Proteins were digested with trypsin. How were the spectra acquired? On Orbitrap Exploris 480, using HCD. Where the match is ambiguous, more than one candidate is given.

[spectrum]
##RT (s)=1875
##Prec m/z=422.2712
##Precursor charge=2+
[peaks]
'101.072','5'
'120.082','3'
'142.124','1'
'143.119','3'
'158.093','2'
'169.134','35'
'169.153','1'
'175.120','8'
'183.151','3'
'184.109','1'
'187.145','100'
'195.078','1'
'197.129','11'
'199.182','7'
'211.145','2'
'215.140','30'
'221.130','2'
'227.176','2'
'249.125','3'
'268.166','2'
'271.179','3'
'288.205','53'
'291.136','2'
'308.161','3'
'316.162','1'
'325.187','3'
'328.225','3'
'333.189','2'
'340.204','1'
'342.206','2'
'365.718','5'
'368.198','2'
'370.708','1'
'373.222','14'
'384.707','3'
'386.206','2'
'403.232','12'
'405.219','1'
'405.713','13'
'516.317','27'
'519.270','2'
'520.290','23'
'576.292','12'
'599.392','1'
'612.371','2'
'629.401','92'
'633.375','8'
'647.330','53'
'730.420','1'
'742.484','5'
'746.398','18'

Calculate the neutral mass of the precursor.
Neutral mass: 842.528 Da; formula: (m/z − 1.00728) × 2.

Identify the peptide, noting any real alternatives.
1. TLLIDLR - 0.99

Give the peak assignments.
y1-17 (158.093); y1 (175.120); a2 (187.145); b2-18 (197.129); internal LL-28 (199.182); b2 (215.140); internal LL (227.176); y2-17 (271.179); y2 (288.205); b3 (328.225); internal LID (342.206); y3-17 (386.206); y3 (403.232); y4 (516.317); y5-17 (612.371); y5 (629.401); y6 (742.484)

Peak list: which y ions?
y1, y2, y3, y4, y5 and y6.